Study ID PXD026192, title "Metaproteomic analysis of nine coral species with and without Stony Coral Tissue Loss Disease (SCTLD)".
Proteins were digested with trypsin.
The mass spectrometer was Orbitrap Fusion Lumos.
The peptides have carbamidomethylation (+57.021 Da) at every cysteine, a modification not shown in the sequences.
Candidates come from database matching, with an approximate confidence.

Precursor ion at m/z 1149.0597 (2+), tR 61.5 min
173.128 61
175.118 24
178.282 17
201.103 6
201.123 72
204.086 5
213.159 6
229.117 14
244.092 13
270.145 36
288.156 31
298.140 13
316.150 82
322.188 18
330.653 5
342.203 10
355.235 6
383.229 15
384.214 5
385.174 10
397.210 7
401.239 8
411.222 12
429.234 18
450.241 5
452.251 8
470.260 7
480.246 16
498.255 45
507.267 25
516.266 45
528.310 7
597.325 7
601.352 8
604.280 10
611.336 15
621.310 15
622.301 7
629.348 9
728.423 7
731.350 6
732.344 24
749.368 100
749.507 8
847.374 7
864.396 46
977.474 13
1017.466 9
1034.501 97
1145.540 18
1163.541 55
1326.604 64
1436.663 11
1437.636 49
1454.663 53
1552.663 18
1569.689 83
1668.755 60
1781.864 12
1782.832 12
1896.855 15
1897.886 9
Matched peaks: [(173.128, "a(2)"), (175.118, "y(1)"), (201.123, "b(2)"), (213.159, "int IV"), (229.117, "int LD"), (244.092, "int DQ"), (270.145, "b(3)-H2O"), (288.156, "b(3)"), (298.140, "int SLD-H2O"), (316.150, "int SLD"), (322.188, "y(2)"), (342.203, "int LDI"), (383.229, "b(4)-H2O"), (401.239, "b(4)"), (429.234, "int LSLD"), (450.241, "y(3)"), (498.255, "b(5)-H2O"), (507.267, "y(4)"), (516.266, "b(5)"), (601.352, "a(6)"), (604.280, "y(5)-NH3"), (611.336, "b(6)-H2O"), (621.310, "y(5)"), (629.348, "b(6)"), (728.423, "b(7)"), (732.344, "y(6)-NH3"), (749.368, "y(6)"), (847.374, "y(7)-NH3"), (864.396, "y(7)"), (977.474, "y(8)"), (1017.466, "y(9)-NH3"), (1034.501, "y(9)"), (1145.540, "y(10)-H2O"), (1163.541, "y(10)"), (1326.604, "y(11)"), (1436.663, "y(12)-H2O"), (1437.636, "y(12)-NH3"), (1454.663, "y(12)"), (1552.663, "y(13)-NH3"), (1569.689, "y(13)"), (1668.755, "y(14)"), (1896.855, "y(16)")]
Proposed peptide: SLSLDIVDQYEGLN[Deamidated]QNGQFR (high)
Modified residues: deamidation on N14; Intensity explained: 89%; Bonds covered: 18 of 19; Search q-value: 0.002; Precursor neutral mass: 2296.105 Da